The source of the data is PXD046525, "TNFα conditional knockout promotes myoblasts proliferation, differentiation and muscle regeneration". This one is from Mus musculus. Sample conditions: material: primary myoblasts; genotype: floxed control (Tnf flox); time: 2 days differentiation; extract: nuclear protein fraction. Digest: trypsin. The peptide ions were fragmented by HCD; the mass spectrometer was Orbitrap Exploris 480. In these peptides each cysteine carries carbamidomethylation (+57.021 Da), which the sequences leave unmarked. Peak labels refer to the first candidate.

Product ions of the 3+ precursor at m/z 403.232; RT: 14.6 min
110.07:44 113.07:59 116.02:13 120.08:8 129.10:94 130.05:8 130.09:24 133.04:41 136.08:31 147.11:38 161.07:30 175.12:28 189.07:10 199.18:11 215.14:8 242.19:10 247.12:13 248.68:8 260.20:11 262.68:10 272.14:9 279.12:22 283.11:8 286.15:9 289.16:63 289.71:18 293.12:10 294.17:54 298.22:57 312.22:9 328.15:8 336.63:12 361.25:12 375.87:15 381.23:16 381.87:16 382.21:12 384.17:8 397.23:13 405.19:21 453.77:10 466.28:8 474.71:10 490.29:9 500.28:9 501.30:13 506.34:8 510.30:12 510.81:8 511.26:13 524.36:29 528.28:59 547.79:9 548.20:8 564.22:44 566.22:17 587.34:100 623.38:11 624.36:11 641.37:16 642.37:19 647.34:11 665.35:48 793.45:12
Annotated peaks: immonium H at 110.07 | immonium F at 120.08 | y(1)-18 at 129.10 | y(1)-17 at 130.09 | y(1) at 147.11 | a(2) at 161.07 | b(2) at 189.07 | y(6)^2 at 397.23 | y(7)^2 at 453.77 | y(8)^2 at 510.30 | y(5) at 665.35 | y(6) at 793.45
Best hit: GMILKPHFHK, probability 99%
Modified residues: none
Elemental formula: C57H90N16O11S
Intensity explained: 25%
Bonds covered: 5 of 9
Protein match: Large ribosomal subunit protein eL13 (Rpl13, P47963)
Position in protein: 7-16
Protein's organism: Mus musculus